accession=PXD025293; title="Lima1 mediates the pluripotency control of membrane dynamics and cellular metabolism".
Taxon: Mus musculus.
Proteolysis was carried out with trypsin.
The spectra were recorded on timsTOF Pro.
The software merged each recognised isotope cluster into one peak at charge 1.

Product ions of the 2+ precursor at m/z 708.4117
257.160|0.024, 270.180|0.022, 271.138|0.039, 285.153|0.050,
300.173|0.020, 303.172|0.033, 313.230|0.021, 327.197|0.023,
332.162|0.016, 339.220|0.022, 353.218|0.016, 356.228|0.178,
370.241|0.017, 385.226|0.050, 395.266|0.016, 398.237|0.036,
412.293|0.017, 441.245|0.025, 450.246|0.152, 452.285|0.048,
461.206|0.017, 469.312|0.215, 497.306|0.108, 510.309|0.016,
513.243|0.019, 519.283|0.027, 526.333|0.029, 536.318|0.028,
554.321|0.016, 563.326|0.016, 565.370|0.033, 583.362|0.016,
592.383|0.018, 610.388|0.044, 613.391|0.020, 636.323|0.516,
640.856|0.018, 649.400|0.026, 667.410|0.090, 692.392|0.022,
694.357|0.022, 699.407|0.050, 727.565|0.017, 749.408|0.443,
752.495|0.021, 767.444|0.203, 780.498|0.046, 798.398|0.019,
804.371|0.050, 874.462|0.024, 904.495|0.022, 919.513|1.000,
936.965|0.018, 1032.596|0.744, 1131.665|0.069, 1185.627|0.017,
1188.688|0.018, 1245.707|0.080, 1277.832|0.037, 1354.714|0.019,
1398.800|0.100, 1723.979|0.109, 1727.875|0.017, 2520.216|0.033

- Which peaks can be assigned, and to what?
    303.172 y2 +QR
  450.246 y3 +F
  636.323 y4 +W
  749.408 y5 +L
  919.513 y7 +GL
  1032.596 y8 +L
  1131.665 y9 +V
  1188.688 y10 +G
  1245.707 y11 +G
  285.153 b4
  497.306 b6 +VL
  554.321 b7 +G
  667.410 b8 +L
  780.498 b9 +L
  536.318 b7-H2O
  649.400 b8-H2O
  257.160 a4
  469.312 a6
  526.333 a7
  752.495 a9
  699.407 precursor-H2O++
  270.180 int GVL

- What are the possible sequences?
  1. GIGGVLGLLWFQR, 99%

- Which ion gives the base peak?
  That's y7 at m/z 919.513, in other words the last 7 residues (GLLWFQR), charge 1+.

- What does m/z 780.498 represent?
  The m/z 780.498 peak is b9, meaning the first 9 residues (GIGGVLGLL), charge 1+.

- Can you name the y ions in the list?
  y2, y3, y4, y5, y7, y8, y9, y10 and y11.